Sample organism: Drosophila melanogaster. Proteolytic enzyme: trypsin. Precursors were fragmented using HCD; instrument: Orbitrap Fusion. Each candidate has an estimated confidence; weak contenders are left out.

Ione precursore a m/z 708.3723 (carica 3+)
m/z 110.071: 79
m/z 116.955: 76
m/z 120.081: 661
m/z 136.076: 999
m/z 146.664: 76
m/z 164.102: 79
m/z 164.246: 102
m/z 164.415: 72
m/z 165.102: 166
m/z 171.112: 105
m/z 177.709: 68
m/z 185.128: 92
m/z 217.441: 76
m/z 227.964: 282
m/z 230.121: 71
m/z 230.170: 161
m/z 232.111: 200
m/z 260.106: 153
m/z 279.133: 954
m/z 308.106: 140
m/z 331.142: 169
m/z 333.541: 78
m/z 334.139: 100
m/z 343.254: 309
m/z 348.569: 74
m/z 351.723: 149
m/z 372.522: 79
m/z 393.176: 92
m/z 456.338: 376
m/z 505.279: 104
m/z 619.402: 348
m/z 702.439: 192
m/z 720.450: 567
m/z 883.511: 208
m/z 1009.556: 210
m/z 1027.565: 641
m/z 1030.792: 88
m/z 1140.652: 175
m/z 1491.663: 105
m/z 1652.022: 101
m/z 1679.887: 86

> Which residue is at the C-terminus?
Tyrosine, symbol Y.

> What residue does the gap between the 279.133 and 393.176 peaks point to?
The difference is 114.043, which corresponds to asparagine (N), residue mass 114.043.

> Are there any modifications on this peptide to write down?
Yes, list a TMT 6/10/11-plex tag on the N-terminus and carbamidomethylation on C10.

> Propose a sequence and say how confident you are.
[+229.1629]-LIYTYSGLFC[+57.0215]VAINPY (prob. 0.99)

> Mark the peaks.
279.133 (y2) | 393.176 (y3) | 343.254 (b1) | 456.338 (b2) | 619.402 (b3) | 720.450 (b4) | 883.511 (b5) | 1027.565 (b7) | 1140.652 (b8) | 702.439 (b4-18) | 1009.556 (b7-18) | 171.112 (internal GL) | 185.128 (internal AI) | 232.111 (internal C[+57.0215]V-28) | 260.106 (internal C[+57.0215]V) | 308.106 (internal FC[+57.0215]) | 331.142 (internal C[+57.0215]VA) | 120.081 (F immonium) | 136.076 (Y immonium) | 230.170 (whole tag)